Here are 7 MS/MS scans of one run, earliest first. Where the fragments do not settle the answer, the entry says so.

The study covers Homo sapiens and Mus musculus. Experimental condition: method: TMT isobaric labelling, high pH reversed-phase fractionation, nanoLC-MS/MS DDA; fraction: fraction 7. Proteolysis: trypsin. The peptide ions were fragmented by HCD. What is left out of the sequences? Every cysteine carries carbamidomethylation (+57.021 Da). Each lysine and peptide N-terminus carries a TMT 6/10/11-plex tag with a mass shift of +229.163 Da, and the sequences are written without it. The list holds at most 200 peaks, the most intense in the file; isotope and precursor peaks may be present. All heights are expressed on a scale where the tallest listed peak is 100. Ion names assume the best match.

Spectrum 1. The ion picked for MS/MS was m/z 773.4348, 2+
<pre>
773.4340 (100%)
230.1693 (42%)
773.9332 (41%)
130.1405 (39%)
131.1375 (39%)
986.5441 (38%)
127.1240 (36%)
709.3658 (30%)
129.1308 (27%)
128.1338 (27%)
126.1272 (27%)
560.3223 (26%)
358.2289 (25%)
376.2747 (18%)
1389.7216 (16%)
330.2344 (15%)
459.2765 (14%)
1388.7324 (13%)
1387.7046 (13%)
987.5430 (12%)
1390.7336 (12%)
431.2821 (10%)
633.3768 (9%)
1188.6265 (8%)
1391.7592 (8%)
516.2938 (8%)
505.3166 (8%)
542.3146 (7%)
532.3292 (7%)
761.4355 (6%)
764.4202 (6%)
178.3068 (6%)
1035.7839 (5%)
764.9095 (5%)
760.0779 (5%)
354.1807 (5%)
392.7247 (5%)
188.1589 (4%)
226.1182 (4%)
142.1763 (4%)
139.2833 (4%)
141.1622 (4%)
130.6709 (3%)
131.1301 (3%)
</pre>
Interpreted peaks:
y1 +K: 376.27
y2 +E: 505.32
y3 +Q: 633.38
y4 +Q: 761.44
y6 +PQ: 986.54
y8 +TT: 1188.63
b1 +Q: 358.23
b2 +T: 459.28
b3 +T: 560.32
b3-H2O: 542.31
a1: 330.23
a2: 431.28
a3: 532.33
parent-H2O++: 764.42
parent-NH3++: 764.91
parent++: 773.43
PQ internal: 226.12
whole tag: 230.17
reporter ion: 126.13
reporter ion: 127.12
reporter ion: 128.13
reporter ion: 129.13
reporter ion: 130.14
reporter ion: 131.13
reporter ion: 131.14
parent++ 13C: 773.93
y6 13C: 987.54
First choice: QTTPQQQEK (near certain, 99%)
Mods: only the fixed ones; Calculated monoisotopic mass: 1544.8564 Da

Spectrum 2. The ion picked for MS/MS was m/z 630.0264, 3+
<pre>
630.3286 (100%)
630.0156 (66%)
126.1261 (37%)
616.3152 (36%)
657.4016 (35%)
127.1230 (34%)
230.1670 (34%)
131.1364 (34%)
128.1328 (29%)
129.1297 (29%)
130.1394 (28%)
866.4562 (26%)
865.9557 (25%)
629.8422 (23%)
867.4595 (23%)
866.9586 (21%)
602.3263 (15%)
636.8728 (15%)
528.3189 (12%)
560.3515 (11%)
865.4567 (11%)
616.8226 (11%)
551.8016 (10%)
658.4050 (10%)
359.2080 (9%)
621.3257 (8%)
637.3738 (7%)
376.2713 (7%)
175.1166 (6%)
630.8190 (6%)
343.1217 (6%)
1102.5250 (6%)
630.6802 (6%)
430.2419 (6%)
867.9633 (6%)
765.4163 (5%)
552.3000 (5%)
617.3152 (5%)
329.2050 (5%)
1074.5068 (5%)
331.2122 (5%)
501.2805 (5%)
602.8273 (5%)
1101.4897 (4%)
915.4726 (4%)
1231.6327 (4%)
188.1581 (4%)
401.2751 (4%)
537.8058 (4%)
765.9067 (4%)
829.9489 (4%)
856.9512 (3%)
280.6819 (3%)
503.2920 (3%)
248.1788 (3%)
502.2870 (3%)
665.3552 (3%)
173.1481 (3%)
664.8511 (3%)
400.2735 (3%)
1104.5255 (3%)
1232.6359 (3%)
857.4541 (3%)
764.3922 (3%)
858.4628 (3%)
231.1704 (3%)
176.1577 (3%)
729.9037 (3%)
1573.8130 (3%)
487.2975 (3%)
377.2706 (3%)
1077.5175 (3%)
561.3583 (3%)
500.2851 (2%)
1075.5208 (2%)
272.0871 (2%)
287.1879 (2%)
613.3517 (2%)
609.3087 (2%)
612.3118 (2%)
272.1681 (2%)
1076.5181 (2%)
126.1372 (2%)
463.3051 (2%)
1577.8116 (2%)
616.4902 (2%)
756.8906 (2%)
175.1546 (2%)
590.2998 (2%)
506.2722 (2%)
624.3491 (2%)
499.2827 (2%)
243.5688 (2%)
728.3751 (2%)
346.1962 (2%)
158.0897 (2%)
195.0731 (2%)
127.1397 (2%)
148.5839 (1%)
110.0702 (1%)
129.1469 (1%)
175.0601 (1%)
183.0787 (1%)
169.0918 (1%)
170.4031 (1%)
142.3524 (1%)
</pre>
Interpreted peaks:
y1 +K: 376.27
y2 +S: 463.31
y3 +P: 560.35
y3++: 280.68
y4 +P: 657.40
y4++: 329.21
y6 +EE: 915.47
y7++ +K: 636.87
y9++ +AD: 729.90
y10++ +A: 765.42
b1 +E: 359.21
b2 +A: 430.24
b3 +A: 501.28
b4 +D: 616.32
b6++ +KE: 551.80
b7 +E: 1231.63
b8++ +P: 664.85
b10++ +PS: 756.89
y3-NH3++: 272.17
a1: 331.21
parent-NH3+++: 624.35
parent+++: 630.02
KE internal: 487.30
DKE internal: 602.33
whole tag: 230.17
reporter ion: 126.13
reporter ion: 127.12
reporter ion: 127.14
reporter ion: 128.13
reporter ion: 129.13
reporter ion: 130.14
reporter ion: 131.14
whole tag 13C: 231.17
b3 13C: 502.29
b6++ 13C: 552.30
y3 13C: 561.36
b4 13C: 617.32
y7++ 13C: 637.37
y4 13C: 658.41
b8++ 13C: 665.36
b7 13C: 1232.64
First choice: EAADKEEPPSK (near certain, 99%)
Mods: only the fixed ones; Calculated monoisotopic mass: 1887.0558 Da

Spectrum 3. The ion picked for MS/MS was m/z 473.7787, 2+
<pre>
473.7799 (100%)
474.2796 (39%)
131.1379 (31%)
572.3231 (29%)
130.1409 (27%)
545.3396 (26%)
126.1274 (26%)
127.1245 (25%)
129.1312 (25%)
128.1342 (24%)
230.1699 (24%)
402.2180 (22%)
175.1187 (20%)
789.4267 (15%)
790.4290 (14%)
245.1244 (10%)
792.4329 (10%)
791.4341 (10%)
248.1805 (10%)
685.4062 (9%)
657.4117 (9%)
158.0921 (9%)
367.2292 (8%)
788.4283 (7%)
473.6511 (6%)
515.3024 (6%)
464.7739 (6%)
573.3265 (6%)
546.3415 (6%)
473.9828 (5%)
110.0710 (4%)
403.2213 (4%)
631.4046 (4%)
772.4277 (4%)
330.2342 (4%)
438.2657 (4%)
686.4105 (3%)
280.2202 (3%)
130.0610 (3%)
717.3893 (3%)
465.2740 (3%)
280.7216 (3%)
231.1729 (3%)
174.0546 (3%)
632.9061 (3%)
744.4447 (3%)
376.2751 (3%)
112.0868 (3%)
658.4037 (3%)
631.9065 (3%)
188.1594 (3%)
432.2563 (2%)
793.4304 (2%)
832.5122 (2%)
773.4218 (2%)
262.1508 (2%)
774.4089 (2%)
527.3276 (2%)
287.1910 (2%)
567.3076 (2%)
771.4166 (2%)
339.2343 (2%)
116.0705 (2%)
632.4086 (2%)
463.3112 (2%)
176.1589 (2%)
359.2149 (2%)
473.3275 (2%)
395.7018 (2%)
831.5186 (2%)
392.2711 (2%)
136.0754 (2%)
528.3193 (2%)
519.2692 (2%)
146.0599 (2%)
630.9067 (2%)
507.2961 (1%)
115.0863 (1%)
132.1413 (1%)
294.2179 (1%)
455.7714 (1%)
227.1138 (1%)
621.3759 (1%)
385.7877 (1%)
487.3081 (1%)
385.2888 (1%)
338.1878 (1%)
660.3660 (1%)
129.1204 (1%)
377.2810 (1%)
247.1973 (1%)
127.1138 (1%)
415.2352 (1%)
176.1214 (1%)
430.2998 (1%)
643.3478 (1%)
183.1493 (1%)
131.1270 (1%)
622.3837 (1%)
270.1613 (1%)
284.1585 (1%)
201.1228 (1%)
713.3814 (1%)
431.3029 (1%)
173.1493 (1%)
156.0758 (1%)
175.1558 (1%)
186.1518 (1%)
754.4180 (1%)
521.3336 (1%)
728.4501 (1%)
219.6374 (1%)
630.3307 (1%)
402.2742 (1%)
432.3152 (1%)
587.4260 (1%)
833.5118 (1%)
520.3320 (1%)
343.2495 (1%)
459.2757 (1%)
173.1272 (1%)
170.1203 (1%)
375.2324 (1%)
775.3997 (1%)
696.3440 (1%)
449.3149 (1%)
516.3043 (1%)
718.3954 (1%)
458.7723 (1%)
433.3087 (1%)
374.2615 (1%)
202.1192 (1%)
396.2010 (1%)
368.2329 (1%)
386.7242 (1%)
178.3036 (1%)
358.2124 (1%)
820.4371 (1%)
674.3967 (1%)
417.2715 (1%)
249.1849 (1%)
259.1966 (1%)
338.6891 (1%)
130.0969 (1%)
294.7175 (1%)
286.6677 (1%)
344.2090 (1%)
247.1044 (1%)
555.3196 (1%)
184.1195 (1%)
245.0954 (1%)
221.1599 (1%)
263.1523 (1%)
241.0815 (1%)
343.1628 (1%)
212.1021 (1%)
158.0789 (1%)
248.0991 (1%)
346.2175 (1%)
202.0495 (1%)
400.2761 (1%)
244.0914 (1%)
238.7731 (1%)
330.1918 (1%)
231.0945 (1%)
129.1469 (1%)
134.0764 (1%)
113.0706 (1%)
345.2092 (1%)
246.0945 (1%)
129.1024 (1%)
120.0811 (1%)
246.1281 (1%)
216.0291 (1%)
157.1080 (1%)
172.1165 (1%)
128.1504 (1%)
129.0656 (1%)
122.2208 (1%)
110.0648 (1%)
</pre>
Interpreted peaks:
y1 +R: 175.12
y2 +S: 262.15
y3 +L: 375.23
y4 +G: 432.26
y5 +I: 545.34
y6 +D: 660.37
b1 +G: 287.19
b2 +D: 402.22
b3 +I: 515.30
b4 +G: 572.32
b5 +L: 685.41
y1-H2O: 157.11
y1-NH3: 158.09
y2-NH3: 245.12
y5-H2O: 527.33
a1: 259.20
a3: 487.31
a5: 657.41
parent-H2O++: 464.77
parent++: 473.78
LS-CO internal: 173.13
LS internal: 201.12
R-NH3 immonium: 112.09
whole tag: 230.17
reporter ion: 126.13
reporter ion: 127.12
reporter ion: 128.13
reporter ion: 129.13
reporter ion: 130.14
reporter ion: 131.14
reporter ion 13C: 132.14
y1 13C: 176.12
whole tag 13C: 231.17
y2-NH3 13C: 246.13
y2 13C: 263.15
b2 13C: 403.22
parent-H2O++ 13C: 465.27
parent++ 13C: 474.28
b3 13C: 516.30
y5 13C: 546.34
b4 13C: 573.33
b5 13C: 686.41
First choice: GDIGLSR (likely, 65%) / GDLGLSR (long shot, 35%)
The I/L forms fit the peaks equally well.

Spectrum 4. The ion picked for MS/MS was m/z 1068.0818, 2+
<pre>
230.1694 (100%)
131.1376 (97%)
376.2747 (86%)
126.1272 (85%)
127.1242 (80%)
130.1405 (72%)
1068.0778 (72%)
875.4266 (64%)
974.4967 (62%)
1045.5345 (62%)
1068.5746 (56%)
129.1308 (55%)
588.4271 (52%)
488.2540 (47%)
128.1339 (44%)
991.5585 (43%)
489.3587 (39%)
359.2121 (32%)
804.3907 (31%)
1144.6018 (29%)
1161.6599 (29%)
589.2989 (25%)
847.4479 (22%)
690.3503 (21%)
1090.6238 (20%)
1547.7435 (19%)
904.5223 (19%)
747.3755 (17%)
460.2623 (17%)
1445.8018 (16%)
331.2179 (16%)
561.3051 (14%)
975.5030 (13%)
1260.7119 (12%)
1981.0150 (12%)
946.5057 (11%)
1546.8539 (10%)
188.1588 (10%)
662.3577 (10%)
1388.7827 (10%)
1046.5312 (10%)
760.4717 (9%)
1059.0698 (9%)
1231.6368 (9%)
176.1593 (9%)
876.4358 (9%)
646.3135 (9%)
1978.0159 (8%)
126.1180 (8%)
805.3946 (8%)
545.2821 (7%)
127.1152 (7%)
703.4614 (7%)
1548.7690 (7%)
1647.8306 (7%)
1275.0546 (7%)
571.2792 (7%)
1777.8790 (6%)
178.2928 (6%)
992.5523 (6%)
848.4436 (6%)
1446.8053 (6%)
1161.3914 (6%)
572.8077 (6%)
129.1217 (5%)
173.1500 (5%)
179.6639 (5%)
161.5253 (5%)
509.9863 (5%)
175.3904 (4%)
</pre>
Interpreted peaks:
y1 +K: 376.27
y2 +L: 489.36
y3 +V: 588.43
y4 +D: 703.46
y5 +G: 760.47
y7 +GS: 904.52
y8 +S: 991.56
y9 +V: 1090.62
y10 +A: 1161.66
y11 +V: 1260.71
y13 +GA: 1388.78
y14 +G: 1445.80
y15 +T: 1546.85
b1 +E: 359.21
b2 +E: 488.25
b3 +T: 589.30
b4 +T: 690.35
b5 +G: 747.38
b6 +G: 804.39
b7 +A: 875.43
b8 +V: 974.50
b9 +A: 1045.53
b10 +V: 1144.60
b11 +S: 1231.64
b15: 1547.74
a1: 331.22
a2: 460.26
a3: 561.31
a4: 662.36
a8: 946.51
parent-H2O++: 1059.07
parent++: 1068.08
whole tag: 230.17
reporter ion: 126.12
reporter ion: 126.13
reporter ion: 127.12
reporter ion: 128.13
reporter ion: 129.13
reporter ion: 130.14
reporter ion: 131.14
b6 13C: 805.39
b7 13C: 876.44
b8 13C: 975.50
b9 13C: 1046.53
parent++ 13C: 1068.57
y14 13C: 1446.81
First choice: EETTGGAVAVSGSGDVLK (near certain, 99%)
Mods: only the fixed ones; Calculated monoisotopic mass: 2134.1523 Da

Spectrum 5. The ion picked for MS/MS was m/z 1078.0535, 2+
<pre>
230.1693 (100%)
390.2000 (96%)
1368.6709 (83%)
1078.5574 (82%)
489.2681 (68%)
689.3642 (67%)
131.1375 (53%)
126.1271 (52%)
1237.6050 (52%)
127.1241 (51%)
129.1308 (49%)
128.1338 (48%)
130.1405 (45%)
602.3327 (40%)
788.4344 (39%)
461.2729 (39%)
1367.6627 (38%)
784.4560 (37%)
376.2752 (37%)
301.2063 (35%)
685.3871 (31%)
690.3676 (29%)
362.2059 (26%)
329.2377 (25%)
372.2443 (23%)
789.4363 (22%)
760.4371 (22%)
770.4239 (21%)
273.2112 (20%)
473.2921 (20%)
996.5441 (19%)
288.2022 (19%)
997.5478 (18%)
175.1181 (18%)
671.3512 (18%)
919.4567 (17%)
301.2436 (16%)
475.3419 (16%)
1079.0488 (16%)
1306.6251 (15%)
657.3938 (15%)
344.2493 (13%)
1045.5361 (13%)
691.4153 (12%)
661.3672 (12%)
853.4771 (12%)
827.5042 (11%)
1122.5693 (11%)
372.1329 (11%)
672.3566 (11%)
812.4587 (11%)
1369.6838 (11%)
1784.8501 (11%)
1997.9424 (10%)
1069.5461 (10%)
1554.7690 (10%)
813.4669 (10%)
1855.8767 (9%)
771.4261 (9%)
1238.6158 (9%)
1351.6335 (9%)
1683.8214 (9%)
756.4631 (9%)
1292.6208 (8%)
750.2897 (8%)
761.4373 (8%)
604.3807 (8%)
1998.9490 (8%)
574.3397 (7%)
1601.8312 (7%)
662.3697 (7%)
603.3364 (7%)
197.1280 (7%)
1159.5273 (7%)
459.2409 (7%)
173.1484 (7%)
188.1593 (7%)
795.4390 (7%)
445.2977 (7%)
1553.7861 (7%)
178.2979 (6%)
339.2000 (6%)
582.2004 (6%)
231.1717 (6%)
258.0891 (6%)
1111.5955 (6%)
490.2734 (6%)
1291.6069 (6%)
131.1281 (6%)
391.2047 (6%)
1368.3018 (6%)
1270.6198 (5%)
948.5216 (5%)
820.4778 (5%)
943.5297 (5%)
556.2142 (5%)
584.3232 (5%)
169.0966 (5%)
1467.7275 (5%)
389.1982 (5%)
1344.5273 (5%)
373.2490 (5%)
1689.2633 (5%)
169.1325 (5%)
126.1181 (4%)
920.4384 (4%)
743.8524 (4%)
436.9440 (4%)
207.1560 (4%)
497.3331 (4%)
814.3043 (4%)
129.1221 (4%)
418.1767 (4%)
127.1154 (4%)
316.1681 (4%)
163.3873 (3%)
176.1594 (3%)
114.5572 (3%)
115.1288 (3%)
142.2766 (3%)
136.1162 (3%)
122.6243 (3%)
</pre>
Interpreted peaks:
y1 +R: 175.12
y2 +L: 288.20
y7: 812.46
y9 +PS: 996.54
y11 +CN: 1270.62
y12 +P: 1367.66
b1 +A: 301.21
b2 +A: 372.24
b3 +T: 473.29
b4 +E: 602.33
b5 +S: 689.36
b6 +V: 788.43
b13: 1553.79
y7-NH3: 795.44
b4-H2O: 584.32
b5-H2O: 671.35
b6-H2O: 770.42
a1: 273.21
a2: 344.25
a3: 445.30
a4: 574.34
a5: 661.37
a6: 760.44
parent-NH3++: 1069.55
PLQ internal: 339.20
PCN internal: 372.13
PCNPS internal: 556.21
whole tag: 230.17
reporter ion: 126.12
reporter ion: 126.13
reporter ion: 127.12
reporter ion: 128.13
reporter ion: 129.13
reporter ion: 130.14
reporter ion: 131.14
whole tag 13C: 231.17
b2 13C: 373.25
b4 13C: 603.34
a5 13C: 662.37
b5-H2O 13C: 672.36
b5 13C: 690.37
a6 13C: 761.44
b6-H2O 13C: 771.43
b6 13C: 789.44
y7 13C: 813.47
y9 13C: 997.55
First choice: AATESVPCNPSPLQGELR (near certain, 99%)
Mods: only the fixed ones; Calculated monoisotopic mass: 2154.0942 Da

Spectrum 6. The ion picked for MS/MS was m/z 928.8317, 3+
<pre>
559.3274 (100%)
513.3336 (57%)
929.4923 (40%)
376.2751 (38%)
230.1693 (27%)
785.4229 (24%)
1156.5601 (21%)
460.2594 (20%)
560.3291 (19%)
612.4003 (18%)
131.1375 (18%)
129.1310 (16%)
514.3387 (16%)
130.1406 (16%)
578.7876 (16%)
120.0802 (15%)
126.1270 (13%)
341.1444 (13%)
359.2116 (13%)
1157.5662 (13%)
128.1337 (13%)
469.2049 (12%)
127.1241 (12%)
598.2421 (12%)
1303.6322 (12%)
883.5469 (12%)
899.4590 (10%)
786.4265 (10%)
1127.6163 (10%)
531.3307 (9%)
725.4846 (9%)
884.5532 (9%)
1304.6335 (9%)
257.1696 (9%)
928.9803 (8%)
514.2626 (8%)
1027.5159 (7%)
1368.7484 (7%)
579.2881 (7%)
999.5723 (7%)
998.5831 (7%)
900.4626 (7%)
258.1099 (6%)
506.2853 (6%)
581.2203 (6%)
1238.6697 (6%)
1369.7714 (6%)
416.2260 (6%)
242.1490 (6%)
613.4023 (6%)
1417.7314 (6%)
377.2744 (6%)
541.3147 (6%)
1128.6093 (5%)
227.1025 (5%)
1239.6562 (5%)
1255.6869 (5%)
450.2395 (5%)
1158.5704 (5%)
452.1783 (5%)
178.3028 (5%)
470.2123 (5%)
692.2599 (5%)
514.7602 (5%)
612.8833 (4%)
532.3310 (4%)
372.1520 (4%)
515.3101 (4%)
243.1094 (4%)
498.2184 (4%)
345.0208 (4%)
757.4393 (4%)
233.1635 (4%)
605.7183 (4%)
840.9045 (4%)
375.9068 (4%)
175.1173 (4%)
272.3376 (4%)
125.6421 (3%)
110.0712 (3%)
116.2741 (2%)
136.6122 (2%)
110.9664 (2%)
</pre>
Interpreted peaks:
y1 +K: 376.28
y2 +H: 513.33
y2++: 257.17
y3 +V: 612.40
y4 +L: 725.48
y6 +GT: 883.55
y7 +D: 998.58
y8 +E: 1127.62
y9 +Q: 1255.69
y10 +L: 1368.75
b1 +E: 359.21
b2 +T: 460.26
b3 +V: 559.33
b5 +PE: 785.42
b6 +N: 899.46
b7 +Q: 1027.52
b8 +E: 1156.56
b9 +F: 1303.63
b3-H2O: 541.31
a3: 531.33
PE internal: 227.10
LQ internal: 242.15
NQ internal: 243.11
QE internal: 258.11
PEN internal: 341.14
ENQ internal: 372.15
PENQ internal: 469.20
PENQE internal: 598.24
H immonium: 110.07
F immonium: 120.08
whole tag: 230.17
reporter ion: 126.13
reporter ion: 127.12
reporter ion: 128.13
reporter ion: 129.13
reporter ion: 130.14
reporter ion: 131.14
PENQ internal 13C: 470.21
y2 13C: 514.34
a3 13C: 532.33
b3 13C: 560.33
y3 13C: 613.40
b5 13C: 786.43
y6 13C: 884.55
b6 13C: 900.46
b8 13C: 1157.57
b8 13C2: 1158.57
b9 13C: 1304.63
First choice: ETVPENQEFILQEDGTLVHK (near certain, 99%)
Mods: only the fixed ones; Calculated monoisotopic mass: 2783.4747 Da

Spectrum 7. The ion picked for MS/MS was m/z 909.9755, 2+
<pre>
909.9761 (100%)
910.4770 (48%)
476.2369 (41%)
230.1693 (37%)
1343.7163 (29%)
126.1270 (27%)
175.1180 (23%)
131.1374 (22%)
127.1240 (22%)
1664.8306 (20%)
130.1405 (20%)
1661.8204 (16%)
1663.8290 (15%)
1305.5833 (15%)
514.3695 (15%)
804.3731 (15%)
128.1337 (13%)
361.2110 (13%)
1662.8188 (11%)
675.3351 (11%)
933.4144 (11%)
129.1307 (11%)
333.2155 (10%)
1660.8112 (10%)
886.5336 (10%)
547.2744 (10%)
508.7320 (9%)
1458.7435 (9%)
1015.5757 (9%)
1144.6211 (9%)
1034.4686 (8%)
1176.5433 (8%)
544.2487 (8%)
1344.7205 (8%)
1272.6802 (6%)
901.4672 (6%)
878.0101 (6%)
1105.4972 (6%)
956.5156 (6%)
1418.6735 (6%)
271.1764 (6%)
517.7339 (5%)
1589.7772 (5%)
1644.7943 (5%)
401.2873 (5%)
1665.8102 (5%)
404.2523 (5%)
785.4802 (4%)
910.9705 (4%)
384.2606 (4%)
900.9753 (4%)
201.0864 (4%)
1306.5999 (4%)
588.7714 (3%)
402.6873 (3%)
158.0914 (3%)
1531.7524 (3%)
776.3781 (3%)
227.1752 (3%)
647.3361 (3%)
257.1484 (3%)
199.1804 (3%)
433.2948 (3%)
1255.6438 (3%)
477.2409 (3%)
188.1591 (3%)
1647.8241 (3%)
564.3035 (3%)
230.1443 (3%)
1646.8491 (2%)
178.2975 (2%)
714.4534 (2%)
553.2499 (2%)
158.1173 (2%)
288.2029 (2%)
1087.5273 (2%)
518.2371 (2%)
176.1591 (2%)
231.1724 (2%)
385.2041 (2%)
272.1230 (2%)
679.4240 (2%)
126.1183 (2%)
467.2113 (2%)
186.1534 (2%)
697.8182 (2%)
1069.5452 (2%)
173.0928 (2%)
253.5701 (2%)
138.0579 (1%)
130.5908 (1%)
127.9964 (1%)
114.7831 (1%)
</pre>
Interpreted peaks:
y1 +R: 175.12
y2 +L: 288.20
y3 +L: 401.29
y4 +I: 514.37
y6 +AE: 714.45
y7 +A: 785.48
y8 +T: 886.53
y9 +E: 1015.58
y10 +E: 1144.62
y11 +Q: 1272.68
y12 +A: 1343.72
y13 +D: 1458.74
b1 +M: 361.21
b2 +D: 476.24
b3 +A: 547.27
b4 +Q: 675.34
b5 +E: 804.37
b6 +E: 933.41
b7 +T: 1034.47
b8 +A: 1105.50
b9 +A: 1176.54
b10 +E: 1305.58
b11 +I: 1418.67
b12 +L: 1531.75
y1-NH3: 158.09
y2-NH3: 271.18
y3-NH3: 384.26
y10-NH3++: 564.30
y11-NH3: 1255.64
a1: 333.22
a4: 647.34
a5: 776.38
parent-H2O++: 900.98
parent-NH3++: 901.47
parent++: 909.98
TA internal: 173.09
IL-CO internal: 199.18
AE internal: 201.09
IL internal: 227.18
AAE internal: 272.12
whole tag: 230.17
reporter ion: 126.12
reporter ion: 126.13
reporter ion: 127.12
reporter ion: 128.13
reporter ion: 129.13
reporter ion: 130.14
reporter ion: 131.14
whole tag 13C: 231.17
b2 13C: 477.24
parent++ 13C: 910.48
parent++ 13C2: 910.97
y12 13C: 1344.72
First choice: MDAQEETAAEILLR (near certain, 99%)
Mods: only the fixed ones; Calculated monoisotopic mass: 1817.9396 Da